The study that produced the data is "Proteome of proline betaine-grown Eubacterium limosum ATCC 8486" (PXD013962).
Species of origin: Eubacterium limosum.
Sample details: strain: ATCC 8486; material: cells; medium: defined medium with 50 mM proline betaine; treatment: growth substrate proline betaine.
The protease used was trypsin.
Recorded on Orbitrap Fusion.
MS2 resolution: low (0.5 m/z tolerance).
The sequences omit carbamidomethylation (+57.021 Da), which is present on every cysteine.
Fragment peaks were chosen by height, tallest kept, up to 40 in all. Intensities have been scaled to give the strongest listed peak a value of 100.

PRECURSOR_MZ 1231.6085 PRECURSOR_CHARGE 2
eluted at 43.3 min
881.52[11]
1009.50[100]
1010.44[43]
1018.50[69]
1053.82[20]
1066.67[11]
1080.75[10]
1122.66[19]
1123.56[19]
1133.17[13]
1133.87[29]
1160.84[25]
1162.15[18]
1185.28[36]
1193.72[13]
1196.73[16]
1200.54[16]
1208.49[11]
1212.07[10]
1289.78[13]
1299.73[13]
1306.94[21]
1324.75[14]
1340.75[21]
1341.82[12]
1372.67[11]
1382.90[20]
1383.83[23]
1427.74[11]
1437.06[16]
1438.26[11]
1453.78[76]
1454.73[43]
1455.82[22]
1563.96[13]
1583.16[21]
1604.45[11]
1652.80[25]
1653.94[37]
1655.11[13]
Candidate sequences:
- VQEAPNGLAEAFIIGEEFIGDDK (prob. 90%)
Formula: C110H168N26O38 | Calculated mass: 2461.2013 Da | Error: +0.5 ppm | Matched intensity: 47% | Bonds covered: 6 of 22 | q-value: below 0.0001 | Taxon: Eubacterium limosum | Residues the ladder does not order: V1-E3, P5-L8, A9-E10, F12-I13, I14-K23
Peak identities:
881.52[11] ?
1009.50[100] y9 or b10
1010.44[43] ?
1018.50[69] y19(2+)
1053.82[20] y20(2+)
1066.67[11] ?
1080.75[10] b11
1122.66[19] y10
1123.56[19] ?
1133.17[13] ?
1133.87[29] ?
1160.84[25] ?
1162.15[18] ?
1185.28[36] ?
1193.72[13] ?
1196.73[16] ?
1200.54[16] ?
1208.49[11] ?
1212.07[10] ?
1289.78[13] ?
1299.73[13] ?
1306.94[21] ?
1324.75[14] ?
1340.75[21] b13
1341.82[12] b13 isotope
1372.67[11] ?
1382.90[20] y12
1383.83[23] ?
1427.74[11] ?
1437.06[16] ?
1438.26[11] ?
1453.78[76] y13
1454.73[43] y13 isotope
1455.82[22] ?
1563.96[13] ?
1583.16[21] ?
1604.45[11] ?
1652.80[25] ?
1653.94[37] y15
1655.11[13] y15 isotope